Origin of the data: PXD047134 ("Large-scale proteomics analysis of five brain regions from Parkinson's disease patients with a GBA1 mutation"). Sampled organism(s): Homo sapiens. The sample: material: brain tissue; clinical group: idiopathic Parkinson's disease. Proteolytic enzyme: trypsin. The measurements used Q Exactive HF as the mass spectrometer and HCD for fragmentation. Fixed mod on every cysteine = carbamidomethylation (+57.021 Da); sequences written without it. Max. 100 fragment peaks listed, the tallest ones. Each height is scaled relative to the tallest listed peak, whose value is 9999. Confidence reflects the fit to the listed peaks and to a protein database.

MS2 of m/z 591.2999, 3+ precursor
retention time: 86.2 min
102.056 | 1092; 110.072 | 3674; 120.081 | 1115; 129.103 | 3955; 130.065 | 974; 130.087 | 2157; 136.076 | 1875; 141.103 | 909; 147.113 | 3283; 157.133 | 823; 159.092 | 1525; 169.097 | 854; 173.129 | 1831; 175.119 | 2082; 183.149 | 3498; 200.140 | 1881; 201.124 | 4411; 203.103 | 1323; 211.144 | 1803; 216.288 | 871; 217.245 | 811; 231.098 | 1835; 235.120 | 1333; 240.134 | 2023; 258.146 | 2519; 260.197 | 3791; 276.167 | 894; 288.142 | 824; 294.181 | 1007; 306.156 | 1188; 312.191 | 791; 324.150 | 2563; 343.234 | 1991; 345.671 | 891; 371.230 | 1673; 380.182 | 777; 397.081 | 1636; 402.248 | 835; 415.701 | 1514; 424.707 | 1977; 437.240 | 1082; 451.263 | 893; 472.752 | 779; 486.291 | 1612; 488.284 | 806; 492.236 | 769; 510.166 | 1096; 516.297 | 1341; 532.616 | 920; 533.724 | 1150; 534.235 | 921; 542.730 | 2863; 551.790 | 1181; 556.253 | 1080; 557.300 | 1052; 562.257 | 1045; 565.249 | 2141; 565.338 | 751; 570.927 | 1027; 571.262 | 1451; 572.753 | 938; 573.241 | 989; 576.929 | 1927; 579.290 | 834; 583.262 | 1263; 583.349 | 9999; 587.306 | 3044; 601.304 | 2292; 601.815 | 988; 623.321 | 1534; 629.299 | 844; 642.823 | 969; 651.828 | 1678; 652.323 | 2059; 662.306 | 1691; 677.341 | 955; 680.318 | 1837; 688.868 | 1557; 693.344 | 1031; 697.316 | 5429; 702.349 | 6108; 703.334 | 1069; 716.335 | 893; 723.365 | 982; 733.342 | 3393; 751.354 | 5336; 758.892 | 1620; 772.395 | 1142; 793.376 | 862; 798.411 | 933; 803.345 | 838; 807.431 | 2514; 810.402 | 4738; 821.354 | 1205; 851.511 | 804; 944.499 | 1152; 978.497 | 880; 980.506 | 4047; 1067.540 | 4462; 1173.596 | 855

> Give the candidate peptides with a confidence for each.
SAPLTEASAHSHPPEIK, probability 0.90

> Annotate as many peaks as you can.
| m/z | ion |
|---|---|
| 102.056 | E immonium |
| 110.072 | H immonium |
| 129.103 | y1-H2O |
| 130.087 | y1-NH3 |
| 147.113 | y1 |
| 260.197 | y2 |
| 294.181 | int. PLT-H2O |
| 312.191 | int. PLT |
| 371.230 | y3-H2O |
| 437.240 | int. PPEI |
| 472.752 | y8 2+ |
| 486.291 | y4 |
| 551.790 | y10 2+ |
| 565.338 | y5-H2O |
| 583.349 | y5 |
| 587.306 | y11 2+ |
| 642.823 | y12-H2O 2+ |
| 651.828 | y12 2+ |
| 693.344 | y13-H2O 2+ |
| 702.349 | y13 2+ |
| 758.892 | y14 2+ |
| 798.411 | y15-H2O 2+ |
| 807.431 | y7 |
| 810.402 | b9-H2O |
| 944.499 | y8 |
| 1173.596 | y11 |

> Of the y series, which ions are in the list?
y1, y2, y4, y5, y7, y8, y10, y11, y12, y13 and y14.

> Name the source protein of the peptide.
Microtubule-associated protein 2 (MAP2, P11137), residues 16 to 32.

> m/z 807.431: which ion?
mz=807.431; ion=y7; description=the last 7 residues (SHPPEIK), charge 1+